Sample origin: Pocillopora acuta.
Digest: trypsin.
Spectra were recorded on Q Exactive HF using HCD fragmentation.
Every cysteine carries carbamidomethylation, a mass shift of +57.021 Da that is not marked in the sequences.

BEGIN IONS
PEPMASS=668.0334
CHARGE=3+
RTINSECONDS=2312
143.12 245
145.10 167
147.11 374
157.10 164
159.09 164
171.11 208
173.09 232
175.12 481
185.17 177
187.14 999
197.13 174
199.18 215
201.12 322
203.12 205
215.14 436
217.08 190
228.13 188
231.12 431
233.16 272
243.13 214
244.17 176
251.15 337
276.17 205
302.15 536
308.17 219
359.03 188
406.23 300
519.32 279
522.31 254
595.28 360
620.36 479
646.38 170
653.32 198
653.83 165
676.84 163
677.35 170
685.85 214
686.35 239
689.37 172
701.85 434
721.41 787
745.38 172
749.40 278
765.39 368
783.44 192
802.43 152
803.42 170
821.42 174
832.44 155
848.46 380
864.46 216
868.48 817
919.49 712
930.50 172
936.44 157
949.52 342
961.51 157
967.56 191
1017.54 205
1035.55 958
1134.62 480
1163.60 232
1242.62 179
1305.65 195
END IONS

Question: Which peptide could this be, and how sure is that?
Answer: TIGIHPTVSEVFTTLGTTK
Posterior probability: 99%
Other contenders: -

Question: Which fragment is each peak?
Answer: int IG-CO at 143.12 | y1 at 147.11 | int IG at 171.11 | a2 at 187.14 | b2-H2O at 197.13 | int TV at 201.12 | b2 at 215.14 | int SE at 217.08 | a3 at 244.17 | int IH at 251.15 | y4 at 406.23 | y5 at 519.32 | b5 at 522.31 | y6 at 620.36 | y7 at 721.41 | y8 at 868.48 | b18-H2O^2 at 919.49 | y9 at 967.56 | b10-H2O at 1017.54 | b10 at 1035.55 | b11 at 1134.62

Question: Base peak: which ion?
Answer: The peak at m/z 187.14 belongs to a2, i.e. the first 2 residues (TI), charge 1+, minus CO.

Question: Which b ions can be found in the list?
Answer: b2, b5, b10 and b11.